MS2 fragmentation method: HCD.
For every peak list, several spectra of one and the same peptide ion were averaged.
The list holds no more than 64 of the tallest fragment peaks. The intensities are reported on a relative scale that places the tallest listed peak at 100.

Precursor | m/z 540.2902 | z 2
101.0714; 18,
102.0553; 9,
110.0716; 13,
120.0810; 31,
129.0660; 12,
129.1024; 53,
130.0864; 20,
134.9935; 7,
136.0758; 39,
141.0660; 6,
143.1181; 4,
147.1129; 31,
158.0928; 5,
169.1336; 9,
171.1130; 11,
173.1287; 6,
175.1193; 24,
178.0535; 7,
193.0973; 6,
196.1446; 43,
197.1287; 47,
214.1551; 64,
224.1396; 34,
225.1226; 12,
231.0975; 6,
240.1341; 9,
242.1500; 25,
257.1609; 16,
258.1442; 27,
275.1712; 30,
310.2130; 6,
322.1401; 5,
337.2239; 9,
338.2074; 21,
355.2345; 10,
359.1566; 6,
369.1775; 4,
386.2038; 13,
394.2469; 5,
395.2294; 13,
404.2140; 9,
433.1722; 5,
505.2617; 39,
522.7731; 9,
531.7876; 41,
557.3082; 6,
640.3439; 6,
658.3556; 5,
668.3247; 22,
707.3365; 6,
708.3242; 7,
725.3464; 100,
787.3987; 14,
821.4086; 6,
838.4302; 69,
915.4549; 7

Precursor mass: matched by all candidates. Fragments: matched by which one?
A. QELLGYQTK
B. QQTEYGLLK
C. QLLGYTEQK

Answer: C, QLLGYTEQK. b and y ions matched: 1 for A, 1 for B and 9 for C.

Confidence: 0.99
Fragment matches:
mz,ion
101.0714,a(1)
102.0553,imm(E)
129.1024,y(1)-H2O
130.0864,y(1)-NH3
136.0758,imm(Y)
143.1181,internal-LG-CO
147.1129,y(1)
171.1130,internal-LG
214.1551,a(2)
224.1396,b(2)-H2O
225.1226,b(2)-NH3
231.0975,internal-TE
242.1500,b(2)
257.1609,y(2)-H2O
258.1442,y(2)-NH3
275.1712,y(2)
322.1401,internal-GYT
337.2239,b(3)-H2O
338.2074,b(3)-NH3
355.2345,b(3)
359.1566,internal-TEQ
386.2038,y(3)-H2O
394.2469,b(4)-H2O
395.2294,b(4)-NH3
404.2140,y(3)
505.2617,y(4)
557.3082,b(5)-H2O
658.3556,b(6)-H2O
668.3247,y(5)
707.3365,y(6)-H2O
708.3242,y(6)-NH3
725.3464,y(6)
787.3987,b(7)-H2O
821.4086,y(7)-NH3
838.4302,y(7)
915.4549,b(8)-H2O